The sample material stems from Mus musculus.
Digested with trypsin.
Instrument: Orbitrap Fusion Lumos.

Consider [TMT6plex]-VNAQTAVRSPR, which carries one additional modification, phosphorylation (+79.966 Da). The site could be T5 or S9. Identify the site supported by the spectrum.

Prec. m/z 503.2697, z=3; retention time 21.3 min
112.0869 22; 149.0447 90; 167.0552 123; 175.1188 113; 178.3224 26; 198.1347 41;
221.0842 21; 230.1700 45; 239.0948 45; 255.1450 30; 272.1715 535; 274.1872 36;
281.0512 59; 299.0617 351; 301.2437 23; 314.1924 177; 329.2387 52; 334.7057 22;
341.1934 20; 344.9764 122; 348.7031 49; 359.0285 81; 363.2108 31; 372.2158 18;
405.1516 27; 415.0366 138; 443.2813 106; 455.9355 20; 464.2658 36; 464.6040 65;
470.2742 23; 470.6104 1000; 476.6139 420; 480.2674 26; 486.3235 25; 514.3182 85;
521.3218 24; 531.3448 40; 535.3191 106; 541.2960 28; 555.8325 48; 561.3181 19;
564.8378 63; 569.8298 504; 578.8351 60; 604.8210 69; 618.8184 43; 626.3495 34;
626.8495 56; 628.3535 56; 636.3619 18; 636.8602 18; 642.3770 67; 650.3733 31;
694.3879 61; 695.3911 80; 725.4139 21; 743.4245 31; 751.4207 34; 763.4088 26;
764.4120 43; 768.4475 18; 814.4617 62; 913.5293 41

Site assignment: S9 ([TMT6plex]-VNAQTAVRS[Phospho]PR). b8^2 at 535.3191, b6 at 814.4617 and b7 at 913.5293 can be explained by S9 but not by T5.

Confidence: 99%
Peak assignments: {"Imm-R-NH3": 112.0869, "y1": 175.1188, "cleaved tag": 230.1700, "y2-NH3": 255.1450, "y2": 272.1715, "a1": 301.2437, "b1": 329.2387, "y3-H3PO4": 341.1934, "b2": 443.2813, "precursor-H3PO4^3": 470.6104, "a3": 486.3235, "b3": 514.3182, "b8^2": 535.3191, "y10-H3PO4^2": 541.2960, "b9-H3PO4^2": 569.8298, "b9^2": 618.8184, "b4": 642.3770, "b5-H2O": 725.4139, "b5": 743.4245, "y7-H3PO4": 768.4475, "b6": 814.4617, "b7": 913.5293}